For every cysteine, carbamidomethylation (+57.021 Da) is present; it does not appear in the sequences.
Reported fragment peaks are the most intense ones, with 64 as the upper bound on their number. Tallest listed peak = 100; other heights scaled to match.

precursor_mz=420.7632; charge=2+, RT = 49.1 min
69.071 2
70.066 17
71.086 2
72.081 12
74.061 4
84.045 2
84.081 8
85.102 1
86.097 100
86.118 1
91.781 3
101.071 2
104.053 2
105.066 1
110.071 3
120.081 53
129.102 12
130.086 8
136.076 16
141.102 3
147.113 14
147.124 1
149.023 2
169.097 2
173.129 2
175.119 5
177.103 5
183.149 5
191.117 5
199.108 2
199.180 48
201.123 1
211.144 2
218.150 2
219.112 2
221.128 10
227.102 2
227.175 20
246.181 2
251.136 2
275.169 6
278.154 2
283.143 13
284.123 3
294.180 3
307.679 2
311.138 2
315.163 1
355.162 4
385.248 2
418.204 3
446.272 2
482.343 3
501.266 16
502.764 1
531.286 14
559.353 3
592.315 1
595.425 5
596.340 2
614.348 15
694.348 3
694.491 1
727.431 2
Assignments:
ion	m/z
y1 +K	147.113
y2 +A	218.150
y3 +G	275.169
y5 +PE	501.266
y5²⁺	251.136
y6 +L	614.348
y6²⁺	307.679
y7 +I	727.431
b2 +II	227.175
y1-H2O	129.102
y1-NH3	130.086
y2-NH3	201.123
y6-H2O	596.340
a2	199.180
int. LP-CO	183.149
int. PE-CO	199.108
int. LP	211.144
int. PE	227.102
int. PEG	284.123
int. PEGA	355.162
imm P	70.066
imm E-H2O	84.045
imm K-NH3	84.081
imm L/I	86.097
Likeliest peptide: IILPEGAK
Estimated confidence: confident
Runners-up: none close
Modifications: none; Formula: C39H69N9O11; Calculated monoisotopic mass: 839.5117 Da; Mass error: +0.2 ppm; Share of listed intensity explained: 59%; Backbone bonds with an ion: 6 of 7; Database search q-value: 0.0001; Source protein: Dolichyl-diphosphooligosaccharide--protein glycosyltransferase subunit 1 (Rpn1, Q91YQ5); Protein positions: 373-380; Species: Mus musculus; Precursor neutral mass: 839.512 Da

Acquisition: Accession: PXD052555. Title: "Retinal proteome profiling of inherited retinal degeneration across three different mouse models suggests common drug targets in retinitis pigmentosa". Source organism: Mus musculus. Sample details: material: retina; genotype: Pde6b rd10 homozygous; health: retinitis pigmentosa model; time: postnatal day 38; setting: dark rearing to postnatal day 28, then cyclic light rearing for 9 days; sex: male. The peptides result from digestion with trypsin. Note that the data were acquired on Q Exactive with HCD fragmentation.